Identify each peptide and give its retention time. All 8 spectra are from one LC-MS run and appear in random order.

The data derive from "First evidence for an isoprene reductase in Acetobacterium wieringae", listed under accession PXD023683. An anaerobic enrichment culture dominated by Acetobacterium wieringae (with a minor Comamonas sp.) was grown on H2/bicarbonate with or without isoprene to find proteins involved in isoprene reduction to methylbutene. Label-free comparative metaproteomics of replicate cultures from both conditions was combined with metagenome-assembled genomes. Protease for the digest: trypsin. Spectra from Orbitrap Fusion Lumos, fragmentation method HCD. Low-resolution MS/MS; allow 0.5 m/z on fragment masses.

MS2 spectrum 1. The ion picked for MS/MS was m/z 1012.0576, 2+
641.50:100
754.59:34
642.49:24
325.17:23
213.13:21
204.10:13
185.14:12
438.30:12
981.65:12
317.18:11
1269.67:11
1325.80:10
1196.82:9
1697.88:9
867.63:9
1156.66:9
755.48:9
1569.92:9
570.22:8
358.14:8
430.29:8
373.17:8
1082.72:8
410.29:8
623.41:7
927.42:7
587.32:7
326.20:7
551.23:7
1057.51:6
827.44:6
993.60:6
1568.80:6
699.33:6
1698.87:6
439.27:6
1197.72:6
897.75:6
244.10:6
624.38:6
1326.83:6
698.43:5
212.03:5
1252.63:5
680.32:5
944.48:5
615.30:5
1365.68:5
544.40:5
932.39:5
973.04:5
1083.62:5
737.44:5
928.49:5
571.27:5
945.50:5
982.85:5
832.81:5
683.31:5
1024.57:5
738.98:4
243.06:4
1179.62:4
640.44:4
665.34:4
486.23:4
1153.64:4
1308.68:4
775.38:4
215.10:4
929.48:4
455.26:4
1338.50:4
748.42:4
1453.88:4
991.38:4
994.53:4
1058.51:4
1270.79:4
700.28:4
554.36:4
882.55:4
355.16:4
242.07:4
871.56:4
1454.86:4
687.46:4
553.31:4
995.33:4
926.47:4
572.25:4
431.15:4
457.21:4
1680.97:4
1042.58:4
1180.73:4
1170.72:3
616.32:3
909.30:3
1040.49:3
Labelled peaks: {"a2": 185.14, "y2": 204.10, "b2": 213.13, "y3": 317.18, "y4": 430.29, "b4-NH3": 438.30, "b4": 455.26, "y5": 544.40, "b5": 570.22, "y6-H2O": 623.41, "y6": 641.50, "y6 isotope": 642.49, "b6-H2O": 680.32, "b6": 698.43, "y7-NH3": 737.44, "y7": 754.59, "y7 isotope": 755.48, "b7": 827.44, "y8": 867.63, "y9": 981.65, "b9-H2O": 1024.57, "b9": 1042.58, "y10": 1082.72, "y10 isotope": 1083.62, "b10": 1156.66, "y11-NH3": 1179.62, "y11-NH3 isotope": 1180.73, "y11": 1196.82, "y11 isotope": 1197.72, "b11-NH3": 1252.63, "b11": 1269.67, "b11 isotope": 1270.79, "y12-NH3": 1308.68, "y12": 1325.80, "y12 isotope": 1326.83, "b12-NH3": 1365.68, "y13": 1453.88, "y13 isotope": 1454.86, "y14": 1568.80, "y15-NH3": 1680.97, "y15": 1697.88, "y15 isotope": 1698.87}
Likeliest peptide: LVIEDQENTNILPNLIGK, 0.99
Recorded at 39.0 min

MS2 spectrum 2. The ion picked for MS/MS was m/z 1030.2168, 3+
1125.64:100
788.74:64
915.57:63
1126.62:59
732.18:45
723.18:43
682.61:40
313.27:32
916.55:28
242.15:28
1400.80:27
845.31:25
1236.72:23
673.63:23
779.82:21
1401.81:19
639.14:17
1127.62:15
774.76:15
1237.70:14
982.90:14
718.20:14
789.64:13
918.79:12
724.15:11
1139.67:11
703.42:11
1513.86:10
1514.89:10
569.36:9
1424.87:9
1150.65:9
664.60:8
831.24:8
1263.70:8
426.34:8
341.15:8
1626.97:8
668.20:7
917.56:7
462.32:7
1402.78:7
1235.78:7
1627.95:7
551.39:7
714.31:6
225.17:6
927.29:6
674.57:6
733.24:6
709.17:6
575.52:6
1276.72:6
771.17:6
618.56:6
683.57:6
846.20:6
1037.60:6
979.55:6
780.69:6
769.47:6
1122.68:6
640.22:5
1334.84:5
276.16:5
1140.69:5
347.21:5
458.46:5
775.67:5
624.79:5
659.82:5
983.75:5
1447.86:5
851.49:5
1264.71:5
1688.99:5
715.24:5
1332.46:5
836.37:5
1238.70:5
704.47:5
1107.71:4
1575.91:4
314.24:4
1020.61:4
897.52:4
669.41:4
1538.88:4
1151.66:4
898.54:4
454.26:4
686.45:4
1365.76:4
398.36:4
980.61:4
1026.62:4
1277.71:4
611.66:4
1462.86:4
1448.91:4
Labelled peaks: {"b2-NH3": 225.17, "b2": 242.15, "y2": 276.16, "b3": 313.27, "y3": 347.21, "a4": 398.36, "b4": 426.34, "y4": 462.32, "y5": 575.52, "b11^2": 639.14, "b12-H2O^2": 673.63, "b12^2": 682.61, "y6-NH3": 686.45, "y6": 703.42, "y6 isotope": 704.47, "b13-H2O^2": 723.18, "b13^2": 732.18, "b14-H2O^2 or b14-NH3^2": 779.82, "b14^2": 788.74, "b15^2": 845.31, "y8-H2O": 897.52, "y8": 915.57, "y8 isotope": 916.55, "b16^2": 918.79, "b17^2": 982.90, "b9": 1026.62, "y10-H2O": 1107.71, "b10-NH3": 1122.68, "y10": 1125.64, "y10 isotope": 1126.62, "b10": 1139.67, "b10 isotope": 1140.69, "y11-H2O": 1235.78, "y11-NH3": 1236.72, "y11-NH3 isotope": 1237.70, "b11": 1276.72, "b11 isotope": 1277.71, "y23^2": 1332.46, "y12": 1400.80, "y12 isotope": 1401.81, "b13": 1462.86, "y13": 1513.86, "y13 isotope": 1514.89, "b14": 1575.91, "y14": 1626.97, "y14 isotope": 1627.95, "b15": 1688.99}
Likeliest peptide: LQAINEDKNIHSVLIFQPLPDQIDAEK, 0.99
Recorded at 36.9 min

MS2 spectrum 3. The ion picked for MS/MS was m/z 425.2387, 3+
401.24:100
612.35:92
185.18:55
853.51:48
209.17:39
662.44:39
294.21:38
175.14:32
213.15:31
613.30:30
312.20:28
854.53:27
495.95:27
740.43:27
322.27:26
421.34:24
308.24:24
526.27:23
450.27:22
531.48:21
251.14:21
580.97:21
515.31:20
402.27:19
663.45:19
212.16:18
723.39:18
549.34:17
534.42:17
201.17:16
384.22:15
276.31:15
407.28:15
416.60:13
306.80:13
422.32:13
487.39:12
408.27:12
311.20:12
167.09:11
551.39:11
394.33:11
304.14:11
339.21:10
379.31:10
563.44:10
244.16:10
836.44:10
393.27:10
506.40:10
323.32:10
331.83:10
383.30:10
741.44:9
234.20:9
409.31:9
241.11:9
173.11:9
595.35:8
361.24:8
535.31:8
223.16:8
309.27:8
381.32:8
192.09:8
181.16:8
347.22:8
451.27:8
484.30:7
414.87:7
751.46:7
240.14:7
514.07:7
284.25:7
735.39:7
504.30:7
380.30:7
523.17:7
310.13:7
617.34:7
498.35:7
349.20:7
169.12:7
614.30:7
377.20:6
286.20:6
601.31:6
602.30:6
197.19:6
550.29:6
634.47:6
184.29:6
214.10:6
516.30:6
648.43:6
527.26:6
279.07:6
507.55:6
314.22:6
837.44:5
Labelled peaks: {"y1": 175.14, "a2": 185.18, "b2": 213.15, "b3": 284.25, "y2-H2O": 286.20, "y2": 304.14, "y5^2": 306.80, "b6^2": 331.83, "y3-NH3": 384.22, "a4": 393.27, "y3": 401.24, "y3 isotope": 402.27, "b4": 421.34, "y8^2": 495.95, "y4": 515.31, "y4 isotope": 516.30, "y9^2": 531.48, "b5": 534.42, "y10^2": 580.97, "y5": 612.35, "y5 isotope": 613.30, "b6": 662.44, "b6 isotope": 663.45, "y6": 740.43, "y6 isotope": 741.44, "y7": 853.51, "y7 isotope": 854.53}
Likeliest peptide: LVAHLQPNPER, 0.99
Recorded at 25.9 min

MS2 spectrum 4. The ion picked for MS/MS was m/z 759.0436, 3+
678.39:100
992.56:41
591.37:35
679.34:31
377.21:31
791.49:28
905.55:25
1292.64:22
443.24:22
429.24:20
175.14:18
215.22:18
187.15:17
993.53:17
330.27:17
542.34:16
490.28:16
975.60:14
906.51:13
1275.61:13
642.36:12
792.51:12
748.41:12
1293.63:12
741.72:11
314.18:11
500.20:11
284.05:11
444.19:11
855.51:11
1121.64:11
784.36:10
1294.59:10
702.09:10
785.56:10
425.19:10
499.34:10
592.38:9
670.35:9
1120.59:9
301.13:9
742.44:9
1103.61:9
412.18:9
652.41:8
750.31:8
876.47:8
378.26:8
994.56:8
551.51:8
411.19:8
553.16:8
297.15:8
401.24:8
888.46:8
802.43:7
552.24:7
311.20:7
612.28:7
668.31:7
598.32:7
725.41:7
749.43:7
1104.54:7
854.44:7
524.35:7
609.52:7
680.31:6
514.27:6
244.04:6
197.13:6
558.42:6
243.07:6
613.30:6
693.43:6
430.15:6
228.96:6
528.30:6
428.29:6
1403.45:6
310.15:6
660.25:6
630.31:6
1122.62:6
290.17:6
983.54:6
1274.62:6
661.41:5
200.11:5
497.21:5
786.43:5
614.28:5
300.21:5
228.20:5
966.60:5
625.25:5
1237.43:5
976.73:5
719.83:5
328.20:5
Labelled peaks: {"y1": 175.14, "a2": 187.15, "b2-H2O": 197.13, "b2": 215.22, "y2": 290.17, "a3": 300.21, "b3": 328.20, "y3": 377.21, "y3 isotope": 378.26, "b4-H2O": 425.19, "b4": 443.24, "y4": 490.28, "b5-H2O": 524.35, "b5": 542.34, "y5": 591.37, "y5 isotope": 592.38, "b12^2": 642.36, "b6-H2O": 652.41, "b6": 670.35, "y6": 678.39, "y6 isotope": 679.34, "y13-H2O^2": 702.09, "b7": 784.36, "y7": 791.49, "y7 isotope": 792.51, "b8": 855.51, "y8-NH3": 888.46, "y8": 905.55, "y8 isotope": 906.51, "y9-NH3": 975.60, "y9-NH3 isotope": 976.73, "b9": 983.54, "y9": 992.56, "y10-NH3": 1103.61, "y10-NH3 isotope": 1104.54, "y10": 1120.59, "y12-H2O": 1274.62, "y12-NH3": 1275.61, "y12": 1292.64, "y12 isotope": 1293.63}
Likeliest peptide: ITLDVQNAQGDQSNLSTISDR, 0.99
Recorded at 32.6 min

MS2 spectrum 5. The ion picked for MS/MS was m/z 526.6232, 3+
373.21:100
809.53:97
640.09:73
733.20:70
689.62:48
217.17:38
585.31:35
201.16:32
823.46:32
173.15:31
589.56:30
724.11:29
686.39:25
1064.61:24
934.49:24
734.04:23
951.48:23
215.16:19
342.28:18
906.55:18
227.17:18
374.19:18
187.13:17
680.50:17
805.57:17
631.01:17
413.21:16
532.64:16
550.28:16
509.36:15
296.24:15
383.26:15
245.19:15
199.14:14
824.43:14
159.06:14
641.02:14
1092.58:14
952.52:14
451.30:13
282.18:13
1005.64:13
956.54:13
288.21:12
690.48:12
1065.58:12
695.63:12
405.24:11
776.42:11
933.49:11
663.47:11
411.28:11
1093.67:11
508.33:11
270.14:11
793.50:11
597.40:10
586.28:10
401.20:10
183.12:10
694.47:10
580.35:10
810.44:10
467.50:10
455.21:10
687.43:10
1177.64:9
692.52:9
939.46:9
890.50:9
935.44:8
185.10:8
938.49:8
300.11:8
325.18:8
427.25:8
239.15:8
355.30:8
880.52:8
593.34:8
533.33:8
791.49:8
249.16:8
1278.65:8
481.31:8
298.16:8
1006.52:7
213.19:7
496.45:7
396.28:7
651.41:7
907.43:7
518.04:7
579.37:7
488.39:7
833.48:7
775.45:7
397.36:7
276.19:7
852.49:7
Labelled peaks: {"a2": 173.15, "b2-H2O": 183.12, "y3^2": 187.13, "b2": 201.16, "y2": 276.19, "b3-H2O": 282.18, "y3": 373.21, "y3 isotope": 374.19, "b4-H2O": 383.26, "b4": 401.20, "b5-H2O": 496.45, "y5": 585.31, "y5 isotope": 586.28, "y10^2": 589.56, "y11^2": 640.09, "y6": 686.39, "y6 isotope": 687.43, "y12^2": 689.62, "y13^2": 733.20, "y7": 823.46, "y7 isotope": 824.43, "y8-NH3": 934.49, "y8-NH3 isotope": 935.44, "y8": 951.48, "y8 isotope": 952.52, "y9": 1064.61, "y9 isotope": 1065.58, "y10": 1177.64, "y11": 1278.65}
Likeliest peptide: LSVTLIQHTPDPEK, 0.99
Recorded at 31.1 min

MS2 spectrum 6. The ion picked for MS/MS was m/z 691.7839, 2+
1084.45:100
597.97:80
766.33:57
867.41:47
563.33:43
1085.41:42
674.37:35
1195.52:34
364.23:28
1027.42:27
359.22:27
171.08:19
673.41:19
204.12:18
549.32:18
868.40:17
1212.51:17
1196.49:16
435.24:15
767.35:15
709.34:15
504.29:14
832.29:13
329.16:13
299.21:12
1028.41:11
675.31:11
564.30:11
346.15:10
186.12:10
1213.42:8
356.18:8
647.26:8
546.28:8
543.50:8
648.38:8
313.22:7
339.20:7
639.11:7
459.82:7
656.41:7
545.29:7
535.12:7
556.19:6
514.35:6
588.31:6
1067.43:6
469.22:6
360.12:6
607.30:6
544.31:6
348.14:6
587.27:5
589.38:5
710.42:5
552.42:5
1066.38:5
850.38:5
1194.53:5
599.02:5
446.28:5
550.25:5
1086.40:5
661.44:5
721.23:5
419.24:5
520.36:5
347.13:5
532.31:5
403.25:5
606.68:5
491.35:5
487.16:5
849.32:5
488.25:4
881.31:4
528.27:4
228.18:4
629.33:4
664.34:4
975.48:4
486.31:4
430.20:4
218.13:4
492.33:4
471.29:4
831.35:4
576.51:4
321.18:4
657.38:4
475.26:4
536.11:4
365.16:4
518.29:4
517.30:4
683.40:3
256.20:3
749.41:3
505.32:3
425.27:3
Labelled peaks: {"b2": 171.08, "y2-H2O": 186.12, "y2": 204.12, "b3": 299.21, "b4-NH3": 339.20, "y3-H2O": 346.15, "b4": 356.18, "y3": 364.23, "y3 isotope": 365.16, "y4": 435.24, "y5-NH3": 532.31, "y5": 549.32, "y5 isotope": 550.25, "y11-H2O^2": 597.97, "y12-H2O^2": 647.26, "b7": 674.37, "b7 isotope": 675.31, "y6": 709.34, "y6 isotope": 710.42, "y7-NH3": 749.41, "y7": 766.33, "y7 isotope": 767.35, "y8-H2O": 849.32, "y8-NH3": 850.38, "y8": 867.41, "y8 isotope": 868.40, "y9": 1027.42, "y9 isotope": 1028.41, "y10-H2O": 1066.38, "y10-NH3": 1067.43, "y10": 1084.45, "y10 isotope": 1085.41, "y11-H2O": 1194.53, "y11-NH3": 1195.52, "y11-NH3 isotope": 1196.49, "y11": 1212.51, "y11 isotope": 1213.42}
Likeliest peptide: AVQGC(+57.02)TGC(+57.02)NAC(+57.02)GK, 0.99
Recorded at 20.1 min

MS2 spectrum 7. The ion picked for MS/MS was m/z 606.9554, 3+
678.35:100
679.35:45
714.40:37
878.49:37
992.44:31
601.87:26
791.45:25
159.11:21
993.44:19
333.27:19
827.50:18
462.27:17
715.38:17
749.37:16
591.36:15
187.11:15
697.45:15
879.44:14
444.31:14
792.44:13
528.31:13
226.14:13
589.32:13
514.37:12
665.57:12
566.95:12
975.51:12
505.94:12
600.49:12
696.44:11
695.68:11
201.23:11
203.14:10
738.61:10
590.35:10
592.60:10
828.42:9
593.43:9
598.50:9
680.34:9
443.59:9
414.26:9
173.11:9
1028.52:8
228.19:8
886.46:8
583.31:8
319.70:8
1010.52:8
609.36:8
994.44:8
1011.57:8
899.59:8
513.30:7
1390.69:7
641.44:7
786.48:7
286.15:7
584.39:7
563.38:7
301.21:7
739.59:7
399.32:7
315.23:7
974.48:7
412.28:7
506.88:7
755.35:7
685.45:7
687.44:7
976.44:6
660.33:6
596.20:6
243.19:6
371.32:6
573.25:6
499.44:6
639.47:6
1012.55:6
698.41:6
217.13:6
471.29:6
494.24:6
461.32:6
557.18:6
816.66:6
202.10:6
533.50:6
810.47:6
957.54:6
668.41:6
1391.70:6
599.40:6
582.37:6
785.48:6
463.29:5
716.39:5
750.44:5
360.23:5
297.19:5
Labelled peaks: {"a2": 159.11, "b2": 187.11, "b3": 301.21, "y3-H2O": 315.23, "y3": 333.27, "b4-NH3": 412.28, "b8^2": 414.26, "y4-H2O": 444.31, "y4": 462.27, "y4 isotope": 463.29, "b9^2": 471.29, "b10-H2O^2": 505.94, "y5-H2O": 573.25, "b6": 583.31, "y5": 591.36, "y6-H2O": 660.33, "y6": 678.35, "b7-NH3": 697.45, "b7-NH3 isotope": 698.41, "b7": 714.40, "b7 isotope": 715.38, "y7": 791.45, "y7 isotope": 792.44, "b8-NH3": 810.47, "b8": 827.50, "b8 isotope": 828.42, "y8": 878.49, "y8 isotope": 879.44, "y9-H2O": 974.48, "y9-NH3": 975.51, "y9-NH3 isotope": 976.44, "y9": 992.44, "y9 isotope": 993.44, "b10-H2O": 1010.52, "b10": 1028.52, "y13": 1390.69, "y13 isotope": 1391.70}
Likeliest peptide: DANKPGMINSISEEGEK, 0.99
Recorded at 28.0 min

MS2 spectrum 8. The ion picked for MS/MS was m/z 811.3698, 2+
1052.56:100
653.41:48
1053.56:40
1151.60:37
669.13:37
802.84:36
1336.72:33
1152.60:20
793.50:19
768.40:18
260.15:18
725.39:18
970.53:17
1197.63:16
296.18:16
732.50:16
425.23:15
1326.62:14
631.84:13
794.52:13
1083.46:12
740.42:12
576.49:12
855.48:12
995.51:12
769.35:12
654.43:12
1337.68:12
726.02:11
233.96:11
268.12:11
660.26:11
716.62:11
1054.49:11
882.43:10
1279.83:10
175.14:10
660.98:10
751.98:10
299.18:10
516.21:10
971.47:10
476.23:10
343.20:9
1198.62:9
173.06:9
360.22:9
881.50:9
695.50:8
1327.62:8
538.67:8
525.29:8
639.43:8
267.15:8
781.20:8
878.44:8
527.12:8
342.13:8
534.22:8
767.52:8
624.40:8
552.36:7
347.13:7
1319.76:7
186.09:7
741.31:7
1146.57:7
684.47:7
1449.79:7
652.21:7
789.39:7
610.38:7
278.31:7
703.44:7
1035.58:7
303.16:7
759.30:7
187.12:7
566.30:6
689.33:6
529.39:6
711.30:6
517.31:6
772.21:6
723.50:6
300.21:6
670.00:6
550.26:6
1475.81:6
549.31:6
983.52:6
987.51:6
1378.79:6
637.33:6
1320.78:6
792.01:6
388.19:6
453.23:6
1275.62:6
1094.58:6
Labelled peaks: {"y2": 260.15, "a3": 268.12, "b3-H2O": 278.31, "b3": 296.18, "b4": 425.23, "y4": 476.23, "a6": 624.40, "y5": 639.43, "b6": 652.21, "y12^2": 732.50, "y6": 740.42, "y6 isotope": 741.31, "b7": 767.52, "parent-H2O^2": 802.84, "y7": 855.48, "b8": 882.43, "y8": 970.53, "y8 isotope": 971.47, "b9": 983.52, "y9": 1083.46, "b10": 1146.57, "y10": 1197.63, "y10 isotope": 1198.62, "y11": 1326.62, "y11 isotope": 1327.62, "b13": 1475.81}
Likeliest peptide: GTHENIDDTYSELK, 0.99
Recorded at 27.6 min